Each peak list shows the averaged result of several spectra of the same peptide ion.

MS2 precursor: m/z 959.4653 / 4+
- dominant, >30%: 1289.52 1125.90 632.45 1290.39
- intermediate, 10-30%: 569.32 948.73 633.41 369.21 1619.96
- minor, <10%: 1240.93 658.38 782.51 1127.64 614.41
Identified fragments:
* 632.45 = y5+
* 948.73 = y17++
* 1125.90 = y20++ +PWA
* 1240.93 = y22++ +VM
* 1289.52 = y23++ +P
* 658.38 = b6+
* 614.41 = y5-H2O+
* 369.21 = b3-H2O+
* 569.32 = b5-H2O+
* 782.51 = b8-H2O+
* 1127.64 = b11-H2O+
* 633.41 = y5+ isotope
Call: EQEEAAAASEELPVMPWATSVASGYTLLRDPHHNK
Certainty: low

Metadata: The analysed material came from Zea mays. Acquired with HCD fragmentation. Fragment m/z values are accurate only to about 0.5.